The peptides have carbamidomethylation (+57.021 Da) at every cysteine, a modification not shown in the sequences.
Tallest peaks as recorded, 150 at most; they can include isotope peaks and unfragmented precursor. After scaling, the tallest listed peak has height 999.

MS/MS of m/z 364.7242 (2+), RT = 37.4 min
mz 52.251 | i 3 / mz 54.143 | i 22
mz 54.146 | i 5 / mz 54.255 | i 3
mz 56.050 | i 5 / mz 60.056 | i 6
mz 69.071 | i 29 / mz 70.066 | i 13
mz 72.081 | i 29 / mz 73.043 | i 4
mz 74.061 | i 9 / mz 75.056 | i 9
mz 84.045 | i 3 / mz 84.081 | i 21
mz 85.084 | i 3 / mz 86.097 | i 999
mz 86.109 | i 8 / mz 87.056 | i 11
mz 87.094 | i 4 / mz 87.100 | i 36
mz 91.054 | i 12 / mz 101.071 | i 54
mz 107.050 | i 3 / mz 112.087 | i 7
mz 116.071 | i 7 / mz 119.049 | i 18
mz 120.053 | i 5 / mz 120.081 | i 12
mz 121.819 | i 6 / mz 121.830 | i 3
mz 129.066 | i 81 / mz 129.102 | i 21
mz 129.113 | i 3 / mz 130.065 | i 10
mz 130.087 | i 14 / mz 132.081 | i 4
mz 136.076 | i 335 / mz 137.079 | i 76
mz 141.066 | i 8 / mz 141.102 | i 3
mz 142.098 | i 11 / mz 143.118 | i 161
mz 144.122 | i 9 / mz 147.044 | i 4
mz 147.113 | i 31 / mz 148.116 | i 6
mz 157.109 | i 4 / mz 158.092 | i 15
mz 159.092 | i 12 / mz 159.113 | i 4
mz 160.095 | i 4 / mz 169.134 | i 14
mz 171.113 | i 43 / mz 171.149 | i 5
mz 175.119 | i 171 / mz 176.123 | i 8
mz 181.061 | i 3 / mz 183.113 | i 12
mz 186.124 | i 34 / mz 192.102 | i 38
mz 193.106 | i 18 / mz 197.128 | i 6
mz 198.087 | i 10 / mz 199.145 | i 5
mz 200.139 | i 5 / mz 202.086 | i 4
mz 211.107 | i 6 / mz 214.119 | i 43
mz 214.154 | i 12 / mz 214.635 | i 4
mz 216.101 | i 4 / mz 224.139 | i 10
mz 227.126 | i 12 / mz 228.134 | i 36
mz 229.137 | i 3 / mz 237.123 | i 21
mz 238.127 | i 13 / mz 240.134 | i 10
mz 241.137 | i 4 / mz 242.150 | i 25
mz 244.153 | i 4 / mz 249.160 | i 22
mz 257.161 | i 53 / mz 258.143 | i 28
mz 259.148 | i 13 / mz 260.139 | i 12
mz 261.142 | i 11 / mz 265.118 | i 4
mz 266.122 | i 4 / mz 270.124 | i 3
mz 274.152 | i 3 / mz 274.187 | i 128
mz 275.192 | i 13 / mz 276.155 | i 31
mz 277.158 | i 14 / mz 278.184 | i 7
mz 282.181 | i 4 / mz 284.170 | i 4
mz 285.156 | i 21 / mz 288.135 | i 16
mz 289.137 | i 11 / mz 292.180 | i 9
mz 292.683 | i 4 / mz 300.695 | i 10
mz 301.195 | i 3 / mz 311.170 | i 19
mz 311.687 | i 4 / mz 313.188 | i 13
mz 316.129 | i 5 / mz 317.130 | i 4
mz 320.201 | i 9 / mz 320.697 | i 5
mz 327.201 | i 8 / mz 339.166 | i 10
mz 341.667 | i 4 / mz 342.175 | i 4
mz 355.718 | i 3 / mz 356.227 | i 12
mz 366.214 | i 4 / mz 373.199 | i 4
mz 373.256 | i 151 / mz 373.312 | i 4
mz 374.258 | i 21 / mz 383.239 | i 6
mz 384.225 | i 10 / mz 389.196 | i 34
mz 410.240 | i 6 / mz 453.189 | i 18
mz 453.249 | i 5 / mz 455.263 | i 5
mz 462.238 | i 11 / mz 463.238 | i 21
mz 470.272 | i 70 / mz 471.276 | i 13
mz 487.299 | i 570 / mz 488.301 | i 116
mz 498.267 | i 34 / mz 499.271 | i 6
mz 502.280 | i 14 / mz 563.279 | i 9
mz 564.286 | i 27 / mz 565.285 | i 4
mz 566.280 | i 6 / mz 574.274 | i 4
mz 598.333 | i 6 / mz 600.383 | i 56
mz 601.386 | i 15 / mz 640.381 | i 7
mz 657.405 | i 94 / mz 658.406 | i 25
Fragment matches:
* 72.081 = imm V
* 86.097 = imm L/I
* 87.056 = imm N
* 101.071 = a2
* 112.087 = imm R-NH3
* 129.066 = b2
* 129.113 = imm R
* 143.118 = int GI-CO
* 144.122 = int GI-CO M+1
* 157.109 = y1-H2O
* 158.092 = y1-NH3
* 171.113 = int GI
* 171.149 = int VV-CO
* 175.119 = y1
* 176.123 = y1 M+1
* 186.124 = int NV-CO
* 199.145 = int VV
* 200.139 = int IN-CO
* 214.119 = int NV
* 214.154 = a3
* 224.139 = b3-H2O
* 228.134 = int IN
* 229.137 = int IN M+1
* 242.150 = b3
* 244.153 = y4²⁺
* 257.161 = y2-NH3
* 274.187 = y2
* 275.192 = y2 M+1
* 285.156 = int GIN
* 292.180 = y5-NH3²⁺
* 292.683 = y5-NH3²⁺ M+1
* 300.695 = y5²⁺
* 301.195 = y5²⁺ M+1
* 313.188 = int NVV
* 327.201 = int INV
* 339.166 = b4-NH3
* 355.718 = precursor-H2O²⁺
* 356.227 = y3-NH3
* 373.256 = y3
* 374.258 = y3 M+1
* 384.225 = int GINV
* 455.263 = b5
* 470.272 = y4-NH3
* 471.276 = y4-NH3 M+1
* 487.299 = y4
* 488.301 = y4 M+1
* 600.383 = y5
* 601.386 = y5 M+1
* 640.381 = y6-NH3
* 657.405 = y6
* 658.406 = y6 M+1
Call: AGINVVR (99%)
Mods: none; Monoisotopic mass: 727.4341 Da; Mass error: -0.3 ppm; Bond coverage: 6 of 6; Source protein: Putative L-asparaginase (PBR_1713, D8DV97); Position in protein: 287-293; Residues the ladder does not order: none

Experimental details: Organism of origin: Segatella baroniae B14. Recorded for this sample: strain: B14; material: cells; medium: M2-B. Protease: trypsin. Acquisition: HCD on Q Exactive HF.